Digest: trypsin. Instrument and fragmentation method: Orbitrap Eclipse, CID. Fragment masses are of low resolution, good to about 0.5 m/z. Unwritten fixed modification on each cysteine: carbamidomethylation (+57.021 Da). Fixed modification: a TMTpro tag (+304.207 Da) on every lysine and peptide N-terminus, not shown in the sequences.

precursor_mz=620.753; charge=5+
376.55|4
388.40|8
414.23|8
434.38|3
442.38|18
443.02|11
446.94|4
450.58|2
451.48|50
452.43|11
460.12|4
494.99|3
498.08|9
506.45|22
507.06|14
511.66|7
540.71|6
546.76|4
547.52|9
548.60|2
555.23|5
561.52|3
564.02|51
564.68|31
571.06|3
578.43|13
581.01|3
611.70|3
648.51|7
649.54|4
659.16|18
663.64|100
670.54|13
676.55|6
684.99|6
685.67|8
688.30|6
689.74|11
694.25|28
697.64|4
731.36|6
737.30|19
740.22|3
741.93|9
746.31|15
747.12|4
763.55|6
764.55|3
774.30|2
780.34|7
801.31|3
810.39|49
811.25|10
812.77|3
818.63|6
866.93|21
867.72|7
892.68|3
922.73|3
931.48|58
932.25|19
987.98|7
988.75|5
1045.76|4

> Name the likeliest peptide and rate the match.
* ELTDEEAERLQLEIDQKK 99%

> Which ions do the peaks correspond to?
451.48  y1
442.38  y2^2
506.45  y3^2
564.02  y4^2
547.52  b2
648.51  b3
763.55  b4
689.74  b9^2
810.39  b11^2
866.93  b12^2
746.31  b10^2 or b4-NH3
452.43  y1 M+1
548.60  b2 M+1
649.54  b3 M+1
764.55  b4 M+1

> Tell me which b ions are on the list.
b2, b3, b4, b9, b11 and b12.

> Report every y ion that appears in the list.
y1, y2, y3 and y4.